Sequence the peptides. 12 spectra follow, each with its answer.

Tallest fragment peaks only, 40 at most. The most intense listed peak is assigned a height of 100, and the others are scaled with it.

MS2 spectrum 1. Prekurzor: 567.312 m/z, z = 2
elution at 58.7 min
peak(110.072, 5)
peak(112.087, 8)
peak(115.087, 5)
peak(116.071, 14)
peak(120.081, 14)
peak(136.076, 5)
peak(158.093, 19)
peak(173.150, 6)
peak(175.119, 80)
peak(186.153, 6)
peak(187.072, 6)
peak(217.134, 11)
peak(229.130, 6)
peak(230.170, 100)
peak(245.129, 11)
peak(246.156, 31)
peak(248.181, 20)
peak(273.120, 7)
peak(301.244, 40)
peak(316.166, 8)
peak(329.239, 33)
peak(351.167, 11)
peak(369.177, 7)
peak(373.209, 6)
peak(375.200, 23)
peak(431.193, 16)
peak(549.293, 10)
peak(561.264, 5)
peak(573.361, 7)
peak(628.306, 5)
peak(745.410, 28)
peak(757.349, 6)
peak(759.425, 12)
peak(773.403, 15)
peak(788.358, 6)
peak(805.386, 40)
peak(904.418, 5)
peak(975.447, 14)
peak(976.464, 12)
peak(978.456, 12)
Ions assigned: y1 = 175.119, y2 = 246.156, y3 = 375.200, y5 = 561.264, y7 = 805.386, b1 = 329.239, b3 = 573.361, b5 = 759.425, y1-NH3 = 158.093, y2-NH3 = 229.130, y7-NH3 = 788.358, a1 = 301.244, internal AD = 187.072, internal PF-CO = 217.134, internal PF = 245.129, internal PFA = 316.166, internal PFAD = 431.193, imm. R-NH3 = 112.087, imm. F = 120.081, whole tag = 230.170
Best match: (tmt)-VPFADEAR
Assignment confidence: very high
Alternatives: none
Bond coverage: 5 of 7; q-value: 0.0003; Observed mass: 1132.609 Da

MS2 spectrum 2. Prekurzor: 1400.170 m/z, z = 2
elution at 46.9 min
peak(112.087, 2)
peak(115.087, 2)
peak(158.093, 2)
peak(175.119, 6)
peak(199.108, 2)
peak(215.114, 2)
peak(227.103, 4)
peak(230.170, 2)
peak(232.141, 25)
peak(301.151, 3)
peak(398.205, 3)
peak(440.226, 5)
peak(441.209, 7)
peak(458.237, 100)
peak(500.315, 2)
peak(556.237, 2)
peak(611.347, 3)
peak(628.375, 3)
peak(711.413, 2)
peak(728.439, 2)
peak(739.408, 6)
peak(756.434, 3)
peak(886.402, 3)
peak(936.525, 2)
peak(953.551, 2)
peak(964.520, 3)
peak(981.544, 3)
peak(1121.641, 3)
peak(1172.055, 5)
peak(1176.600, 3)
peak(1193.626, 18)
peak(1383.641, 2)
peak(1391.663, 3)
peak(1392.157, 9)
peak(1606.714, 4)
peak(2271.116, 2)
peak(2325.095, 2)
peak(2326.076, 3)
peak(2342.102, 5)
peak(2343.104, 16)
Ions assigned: y1 = 175.119, y2 = 232.141, y4 = 458.237, y10 = 886.402, y17 = 1606.714, b2 = 500.315, b3 = 628.375, b4 = 756.434, b6 = 981.544, b8 = 1193.626, b21 = 2342.102, y1-NH3 = 158.093, y2-NH3 = 215.114, y4-H2O = 440.226, y4-NH3 = 441.209, y5-NH3 = 556.237, b3-NH3 = 611.347, b4-NH3 = 739.408, b6-NH3 = 964.520, b8-NH3 = 1176.600, a4 = 728.439, a6 = 953.551, parent-NH3²⁺ = 1391.663, internal PE-CO = 199.108, internal PE = 227.103, internal QTA = 301.151, imm. R-NH3 = 112.087, whole tag = 230.170, parent-NH3²⁺+i = 1392.157
Best match: (tmt)-NRQQPQPDQTAGFSEGGGAADPEGR
Assignment confidence: high
Alternatives: none
Bond coverage: 9 of 24; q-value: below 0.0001; Observed mass: 2798.325 Da

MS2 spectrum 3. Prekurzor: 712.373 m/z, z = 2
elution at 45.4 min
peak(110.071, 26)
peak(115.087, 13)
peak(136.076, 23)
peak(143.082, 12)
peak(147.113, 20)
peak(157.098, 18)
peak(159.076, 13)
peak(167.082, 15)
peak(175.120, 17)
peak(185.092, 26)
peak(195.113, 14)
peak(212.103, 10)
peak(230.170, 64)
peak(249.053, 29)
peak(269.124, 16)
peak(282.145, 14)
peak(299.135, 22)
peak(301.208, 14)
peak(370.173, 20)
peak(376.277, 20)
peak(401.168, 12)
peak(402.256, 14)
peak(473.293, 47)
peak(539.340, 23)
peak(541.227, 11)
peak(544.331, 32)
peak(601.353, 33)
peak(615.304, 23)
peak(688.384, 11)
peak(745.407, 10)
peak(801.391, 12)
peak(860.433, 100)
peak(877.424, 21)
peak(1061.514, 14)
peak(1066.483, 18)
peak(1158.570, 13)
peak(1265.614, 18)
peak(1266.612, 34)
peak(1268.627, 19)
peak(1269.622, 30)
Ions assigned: y1 = 376.277, y2 = 539.340, b4-NH3 = 541.227, imm. Y = 136.076, whole tag = 230.170
Best match: (ac)-TERENNVYK(tmt)
Assignment confidence: high
Alternatives: none
Bond coverage: 2 of 8; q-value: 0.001; Observed mass: 1422.731 Da

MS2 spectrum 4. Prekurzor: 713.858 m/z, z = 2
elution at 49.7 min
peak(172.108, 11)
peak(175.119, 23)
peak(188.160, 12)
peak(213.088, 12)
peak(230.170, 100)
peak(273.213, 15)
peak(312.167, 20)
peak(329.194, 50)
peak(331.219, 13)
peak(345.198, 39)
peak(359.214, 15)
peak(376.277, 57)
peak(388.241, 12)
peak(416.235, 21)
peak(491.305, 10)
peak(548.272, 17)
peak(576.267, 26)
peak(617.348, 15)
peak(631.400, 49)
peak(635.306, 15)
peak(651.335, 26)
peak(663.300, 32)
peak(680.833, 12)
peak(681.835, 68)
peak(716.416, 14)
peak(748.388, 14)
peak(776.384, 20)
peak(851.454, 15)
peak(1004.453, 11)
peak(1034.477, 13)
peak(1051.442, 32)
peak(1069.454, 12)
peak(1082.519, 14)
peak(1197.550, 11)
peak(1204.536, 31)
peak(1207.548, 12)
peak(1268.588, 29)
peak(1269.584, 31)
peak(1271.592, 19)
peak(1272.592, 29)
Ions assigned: y1 = 376.277, y2 = 491.305, y3 = 651.335, y5 = 851.454, y7 = 1082.519, b1 = 345.198, b2 = 416.235, b3 = 576.267, b4 = 663.300, b5 = 776.384, b7 = 1051.442, a2 = 388.241, a3 = 548.272, a4 = 635.306, a5 = 748.388, whole tag = 230.170
Best match: (tmt)-DAC(cam)SIC(cam)DK(tmt)
Assignment confidence: very high
Alternatives: none
Bond coverage: 7 of 7; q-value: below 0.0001; Observed mass: 1425.701 Da

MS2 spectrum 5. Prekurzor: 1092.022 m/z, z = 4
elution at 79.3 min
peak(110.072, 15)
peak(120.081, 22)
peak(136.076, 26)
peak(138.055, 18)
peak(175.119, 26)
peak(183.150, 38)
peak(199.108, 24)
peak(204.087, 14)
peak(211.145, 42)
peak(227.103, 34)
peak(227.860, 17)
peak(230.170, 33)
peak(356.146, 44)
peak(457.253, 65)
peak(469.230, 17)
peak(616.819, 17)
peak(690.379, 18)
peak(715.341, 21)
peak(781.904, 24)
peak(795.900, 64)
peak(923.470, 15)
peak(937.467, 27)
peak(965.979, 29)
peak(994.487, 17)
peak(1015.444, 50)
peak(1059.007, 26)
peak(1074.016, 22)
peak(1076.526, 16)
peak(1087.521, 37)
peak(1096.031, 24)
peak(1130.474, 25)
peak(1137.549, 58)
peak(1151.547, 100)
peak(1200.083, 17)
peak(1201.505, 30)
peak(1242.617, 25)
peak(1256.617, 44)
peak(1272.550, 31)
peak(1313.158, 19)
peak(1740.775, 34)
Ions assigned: y1 = 175.119, y4 = 457.253, y6 = 715.341, y9 = 1015.444, y10 = 1130.474, y11 = 1201.505, y12 = 1272.550, y16 = 1740.775, b4 = 690.379, b8 = 1076.526, b9²⁺ = 616.819, b13²⁺ = 795.900, b15²⁺ = 937.467, b16²⁺ = 965.979, b17²⁺ = 994.487, b18²⁺ = 1059.007, b19²⁺ = 1087.521, b20²⁺ = 1151.547, b21²⁺ = 1200.083, b22²⁺ = 1256.617, b23²⁺ = 1313.158, internal PL-CO = 183.150, internal PE-CO = 199.108, internal PL = 211.145, internal PE = 227.103, internal PEE = 356.146, internal LPEE = 469.230, imm. F = 120.081, whole tag = 230.170
Best match: (tmt)-NFQAAAEDRPGGFPWGGEGQPLLPEEIAADGQDEEPANR
Assignment confidence: very high
Alternatives: none
Bond coverage: 20 of 38; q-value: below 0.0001; Observed mass: 4364.059 Da

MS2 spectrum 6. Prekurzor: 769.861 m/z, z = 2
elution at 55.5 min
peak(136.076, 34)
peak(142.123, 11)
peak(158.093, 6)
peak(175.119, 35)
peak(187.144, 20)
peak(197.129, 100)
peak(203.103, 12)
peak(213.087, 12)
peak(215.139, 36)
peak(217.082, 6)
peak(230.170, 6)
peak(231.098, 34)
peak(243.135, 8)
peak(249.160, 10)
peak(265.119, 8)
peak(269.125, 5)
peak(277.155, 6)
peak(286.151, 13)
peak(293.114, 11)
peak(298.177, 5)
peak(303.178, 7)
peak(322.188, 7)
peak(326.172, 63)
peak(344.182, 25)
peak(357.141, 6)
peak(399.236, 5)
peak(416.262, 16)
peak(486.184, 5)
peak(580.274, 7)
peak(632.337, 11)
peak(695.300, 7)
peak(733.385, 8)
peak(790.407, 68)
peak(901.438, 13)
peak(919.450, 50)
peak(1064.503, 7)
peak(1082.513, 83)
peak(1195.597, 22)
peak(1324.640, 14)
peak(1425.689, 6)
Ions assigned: y1 = 175.119, y2 = 322.188, y4 = 580.274, y5 = 695.300, y1-NH3 = 158.093, whole tag = 230.170
Best match: (tmt)-QEIEDDEEFR
Assignment confidence: high
Alternatives: none
Bond coverage: 4 of 9; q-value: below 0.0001; Observed mass: 1537.707 Da

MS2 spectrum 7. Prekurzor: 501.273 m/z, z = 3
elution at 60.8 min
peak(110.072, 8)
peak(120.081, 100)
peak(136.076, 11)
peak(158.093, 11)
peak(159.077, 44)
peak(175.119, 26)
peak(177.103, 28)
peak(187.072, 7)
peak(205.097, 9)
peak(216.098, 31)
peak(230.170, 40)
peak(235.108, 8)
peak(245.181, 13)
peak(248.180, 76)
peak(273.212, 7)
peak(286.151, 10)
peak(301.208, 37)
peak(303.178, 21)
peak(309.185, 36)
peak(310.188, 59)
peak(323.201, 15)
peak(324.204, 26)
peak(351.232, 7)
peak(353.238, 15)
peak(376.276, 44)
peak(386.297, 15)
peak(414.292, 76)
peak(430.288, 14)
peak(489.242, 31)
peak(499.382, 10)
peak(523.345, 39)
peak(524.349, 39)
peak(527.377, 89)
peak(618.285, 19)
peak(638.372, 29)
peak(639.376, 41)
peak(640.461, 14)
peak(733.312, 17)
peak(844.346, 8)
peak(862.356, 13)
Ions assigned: y1 = 175.119, y2 = 303.178, y4 = 489.242, y5 = 618.285, y6 = 733.312, y7 = 862.356, b1 = 301.208, b2 = 414.292, b3 = 527.377, b4 = 640.461, y1-NH3 = 158.093, y2-NH3 = 286.151, y7-H2O = 844.346, a1 = 273.212, a2 = 386.297, a3 = 499.382, whole tag = 230.170
Best match: (tmt)-AILIEDEGEQR
Assignment confidence: very high
Alternatives: none
Bond coverage: 9 of 10; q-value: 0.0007; Observed mass: 1500.797 Da

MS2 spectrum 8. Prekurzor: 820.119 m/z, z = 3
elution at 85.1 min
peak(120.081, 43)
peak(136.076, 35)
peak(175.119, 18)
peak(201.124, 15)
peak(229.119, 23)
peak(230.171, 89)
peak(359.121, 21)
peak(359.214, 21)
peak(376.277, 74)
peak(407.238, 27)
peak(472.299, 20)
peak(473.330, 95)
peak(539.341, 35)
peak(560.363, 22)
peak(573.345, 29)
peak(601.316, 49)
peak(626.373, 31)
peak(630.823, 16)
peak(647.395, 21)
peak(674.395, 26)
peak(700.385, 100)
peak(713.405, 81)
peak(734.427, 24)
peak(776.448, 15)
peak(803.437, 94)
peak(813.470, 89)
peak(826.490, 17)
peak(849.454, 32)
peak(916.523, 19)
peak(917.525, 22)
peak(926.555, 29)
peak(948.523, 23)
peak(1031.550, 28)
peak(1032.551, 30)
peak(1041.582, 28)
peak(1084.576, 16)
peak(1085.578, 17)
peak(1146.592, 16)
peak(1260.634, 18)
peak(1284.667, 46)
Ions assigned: y1 = 376.277, y2 = 473.330, y3 = 560.363, y4 = 647.395, y5 = 734.427, y6 = 849.454, y7 = 948.523, b4 = 601.316, b5 = 700.385, b6 = 813.470, b7 = 926.555, b8 = 1041.582, b11 = 1284.667, internal LD-CO = 201.124, internal LD = 229.119, internal DAGD = 359.121, whole tag = 230.171
Best match: (tmt)-QAGDVILDAGDILVDSSSPK(tmt)
Assignment confidence: very high
Alternatives: none
Bond coverage: 13 of 19; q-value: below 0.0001; Observed mass: 2457.335 Da

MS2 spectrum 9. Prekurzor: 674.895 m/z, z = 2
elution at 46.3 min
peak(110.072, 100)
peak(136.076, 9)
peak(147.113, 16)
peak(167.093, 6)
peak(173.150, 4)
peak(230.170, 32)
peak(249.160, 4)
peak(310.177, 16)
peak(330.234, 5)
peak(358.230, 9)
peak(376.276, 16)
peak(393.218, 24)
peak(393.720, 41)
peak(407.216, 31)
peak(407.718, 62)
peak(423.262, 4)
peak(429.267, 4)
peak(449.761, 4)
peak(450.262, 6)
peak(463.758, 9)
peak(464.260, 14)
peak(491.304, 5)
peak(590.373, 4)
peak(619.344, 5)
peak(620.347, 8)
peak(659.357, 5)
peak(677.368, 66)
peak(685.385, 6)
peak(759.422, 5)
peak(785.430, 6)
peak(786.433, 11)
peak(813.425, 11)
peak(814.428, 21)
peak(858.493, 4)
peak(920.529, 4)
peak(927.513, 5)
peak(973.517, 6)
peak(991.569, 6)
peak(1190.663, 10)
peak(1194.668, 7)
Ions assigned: y1 = 376.276, y2 = 491.304, y3 = 590.373, y7 = 920.529, y8 = 991.569, b1 = 358.230, b2 = 429.267, b6 = 759.422, b7 = 858.493, b8 = 973.517, a1 = 330.234, whole tag = 230.170
Best match: (tmt)-QASGSVVDK(tmt)
Assignment confidence: high
Alternatives: none
Bond coverage: 5 of 8; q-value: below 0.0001; Observed mass: 1347.775 Da

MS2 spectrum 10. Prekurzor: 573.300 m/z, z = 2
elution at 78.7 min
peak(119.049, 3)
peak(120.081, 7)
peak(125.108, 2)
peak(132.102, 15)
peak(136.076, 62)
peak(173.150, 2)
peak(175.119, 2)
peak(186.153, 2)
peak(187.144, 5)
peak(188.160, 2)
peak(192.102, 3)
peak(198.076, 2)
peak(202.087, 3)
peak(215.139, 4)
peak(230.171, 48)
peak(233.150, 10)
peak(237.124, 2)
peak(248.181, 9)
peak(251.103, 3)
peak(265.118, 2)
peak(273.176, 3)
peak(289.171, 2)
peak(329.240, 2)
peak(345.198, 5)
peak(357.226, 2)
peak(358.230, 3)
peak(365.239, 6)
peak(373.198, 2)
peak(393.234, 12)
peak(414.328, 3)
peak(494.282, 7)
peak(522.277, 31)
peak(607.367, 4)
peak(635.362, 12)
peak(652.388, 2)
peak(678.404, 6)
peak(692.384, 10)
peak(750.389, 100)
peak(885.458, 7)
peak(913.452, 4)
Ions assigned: y1 = 132.102, y2 = 233.150, b1 = 393.234, b2 = 522.277, b3 = 635.362, b4 = 750.389, b5 = 913.452, y2-H2O = 215.139, a1 = 365.239, a2 = 494.282, a3 = 607.367, a5 = 885.458, internal YT-CO = 237.124, internal YT = 265.118, imm. Y = 136.076, whole tag = 230.171
Best match: (tmt)-YELDYTL
Assignment confidence: very high
Alternatives: none
Bond coverage: 6 of 6; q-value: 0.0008; Observed mass: 1144.585 Da

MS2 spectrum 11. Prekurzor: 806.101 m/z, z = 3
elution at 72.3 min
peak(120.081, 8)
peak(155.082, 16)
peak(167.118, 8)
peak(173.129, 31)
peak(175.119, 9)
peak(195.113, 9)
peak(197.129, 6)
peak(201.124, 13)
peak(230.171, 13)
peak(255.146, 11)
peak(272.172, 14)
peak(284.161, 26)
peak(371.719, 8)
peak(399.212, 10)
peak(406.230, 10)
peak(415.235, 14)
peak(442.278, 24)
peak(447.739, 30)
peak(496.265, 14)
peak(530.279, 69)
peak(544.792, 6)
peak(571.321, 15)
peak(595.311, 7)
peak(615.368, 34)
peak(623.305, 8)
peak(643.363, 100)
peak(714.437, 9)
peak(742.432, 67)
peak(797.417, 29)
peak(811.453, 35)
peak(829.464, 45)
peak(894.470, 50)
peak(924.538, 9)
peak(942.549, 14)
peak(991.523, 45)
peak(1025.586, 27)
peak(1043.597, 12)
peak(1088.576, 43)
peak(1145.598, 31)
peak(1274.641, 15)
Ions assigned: y1 = 175.119, y2 = 272.172, y4 = 442.278, y5 = 571.321, y7 = 797.417, y7²⁺ = 399.212, y8 = 894.470, y8²⁺ = 447.739, y9 = 991.523, y9²⁺ = 496.265, y10 = 1088.576, y10²⁺ = 544.792, y11 = 1145.598, y12 = 1274.641, b3 = 530.279, b4 = 643.363, b5 = 742.432, b6 = 829.464, b7 = 942.549, b8 = 1043.597, y2-NH3 = 255.146, b6-H2O = 811.453, b7-H2O = 924.538, b8-H2O = 1025.586, a4 = 615.368, a5 = 714.437, internal GP = 155.082, internal PP-CO = 167.118, internal SL-CO = 173.129, internal PP = 195.113, internal SL = 201.124, internal PPEEGL = 623.305, whole tag = 230.171
Best match: (tmt)-GENIVSLTVEGPPPPEEGLPR
Assignment confidence: very high
Alternatives: none
Bond coverage: 16 of 20; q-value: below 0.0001; Observed mass: 2415.281 Da

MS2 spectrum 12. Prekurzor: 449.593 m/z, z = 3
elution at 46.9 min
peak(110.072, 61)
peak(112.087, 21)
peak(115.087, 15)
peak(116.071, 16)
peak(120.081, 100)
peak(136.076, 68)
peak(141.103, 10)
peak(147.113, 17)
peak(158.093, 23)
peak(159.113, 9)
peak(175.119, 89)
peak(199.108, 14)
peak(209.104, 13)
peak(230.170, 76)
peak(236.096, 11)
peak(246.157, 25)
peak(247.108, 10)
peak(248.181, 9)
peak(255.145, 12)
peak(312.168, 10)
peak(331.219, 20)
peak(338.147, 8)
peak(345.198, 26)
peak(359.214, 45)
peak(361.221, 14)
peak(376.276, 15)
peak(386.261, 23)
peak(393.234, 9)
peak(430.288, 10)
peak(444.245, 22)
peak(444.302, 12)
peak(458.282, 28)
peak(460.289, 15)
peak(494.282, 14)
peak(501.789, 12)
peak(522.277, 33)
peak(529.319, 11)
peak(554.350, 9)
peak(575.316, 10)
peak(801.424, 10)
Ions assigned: y1 = 175.119, y3 = 361.221, y4 = 460.289, y5 = 575.316, y9²⁺ = 501.789, b1 = 345.198, b2 = 458.282, b3 = 529.319, b6²⁺ = 444.245, y1-NH3 = 158.093, y7-NH3 = 801.424, a2 = 430.288, imm. R-NH3 = 112.087, whole tag = 230.170
Best match: (tmt)-DLASRDVVSR
Assignment confidence: very high
Alternatives: none
Bond coverage: 7 of 9; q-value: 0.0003; Observed mass: 1345.757 Da

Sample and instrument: The biological source of the sample is Drosophila melanogaster. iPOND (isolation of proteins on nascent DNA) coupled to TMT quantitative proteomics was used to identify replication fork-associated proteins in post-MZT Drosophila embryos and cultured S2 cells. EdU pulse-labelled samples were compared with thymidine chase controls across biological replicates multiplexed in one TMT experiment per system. Recorded for this sample: extract: iPOND streptavidin pull-down of EdU-labelled nascent chromatin; multiplexed conditions: EdU pulse and thymidine chase replicates. Proteins were proteolysed with trypsin. Fragmentation | HCD.